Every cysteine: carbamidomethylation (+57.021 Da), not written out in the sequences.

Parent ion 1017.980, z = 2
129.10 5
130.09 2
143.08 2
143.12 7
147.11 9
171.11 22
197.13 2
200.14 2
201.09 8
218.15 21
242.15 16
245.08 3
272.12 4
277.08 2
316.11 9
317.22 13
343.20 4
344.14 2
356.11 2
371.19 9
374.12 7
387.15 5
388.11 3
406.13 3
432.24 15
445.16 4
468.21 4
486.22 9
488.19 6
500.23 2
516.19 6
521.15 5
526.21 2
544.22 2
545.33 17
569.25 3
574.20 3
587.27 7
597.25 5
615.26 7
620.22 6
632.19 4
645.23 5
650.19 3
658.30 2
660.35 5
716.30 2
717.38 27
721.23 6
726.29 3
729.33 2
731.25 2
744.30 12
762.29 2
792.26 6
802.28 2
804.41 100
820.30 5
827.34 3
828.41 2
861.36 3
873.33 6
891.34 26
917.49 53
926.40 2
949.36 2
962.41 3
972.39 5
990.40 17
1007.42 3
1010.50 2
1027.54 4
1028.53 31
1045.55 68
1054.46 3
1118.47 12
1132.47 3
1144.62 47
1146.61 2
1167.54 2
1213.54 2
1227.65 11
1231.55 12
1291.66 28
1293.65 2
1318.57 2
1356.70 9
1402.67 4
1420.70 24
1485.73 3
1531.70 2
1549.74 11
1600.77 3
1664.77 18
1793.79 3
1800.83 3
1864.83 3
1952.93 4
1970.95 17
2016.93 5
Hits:
  VAAEDEEM[+15.9949]VQISGDLDVAK	99%
Molecular formula: C84H139N21O35S
Backbone bonds with an ion: 17 of 18
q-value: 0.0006
Observed mass: 2033.945 Da
Peaks accounted for: 804.41 (y8) | 1045.55 (y10) | 917.49 (y9) | 1144.62 (y11) | 1028.53 (y10-17) | 1291.66 (y12) | 717.38 (y7) | 891.34 (b8) | 1420.70 (y13) | 171.11 (b2) | 218.15 (y2) | 1664.77 (y15) | 545.33 (y5) | 990.40 (b9) | 242.15 (b3) | 432.24 (y4) | 317.22 (y3) | 744.30 (b7) | 1118.47 (b10) | 1231.55 (b11) | 1549.74 (y14) | 1227.65 (y12-64) | 147.11 (y1) | 371.19 (b4) | 316.11 (int(AED)) | 486.22 (b5) | 1356.70 (y13-64) | 201.09 (int(AE)) | 615.26 (b6) | 143.12 (a2) | 374.12 (int(EDE)) | 587.27 (a6) | 873.33 (b8-18) | 387.15 (int(AAED)) | 597.25 (b6-18) | 521.15 (int(DEEM[+15.9949])) | 660.35 (y6) | 972.39 (b9-18) | 129.10 (y1-18) | 1027.54 (y10-18) | 272.12 (int(AAE)) | 468.21 (b5-18) | 343.20 (a4) | 445.16 (int(AEDE)) | 1600.77 (y15-64) | 726.29 (b7-18) | 827.34 (b8-64) | 1054.46 (b10-64) | 962.41 (a9) | 406.13 (int(EEM[+15.9949])) | 245.08 (int(ED)) | 1864.83 (y17) | 388.11 (int(EEM[+15.9949]-18)) | 200.14 (y2-18) | 130.09 (y1-17) | 716.30 (a7) | 344.14 (int(DLD)) | 356.11 (int(EDE-18)) | 277.08 (int(EM[+15.9949])) | 1213.54 (b11-18) | 143.08 (int(AA))

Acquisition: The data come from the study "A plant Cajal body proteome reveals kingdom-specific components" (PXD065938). Sample source (organism): Nicotiana benthamiana. Digestion: trypsin. The software merged each recognised isotope cluster into one peak at charge 1.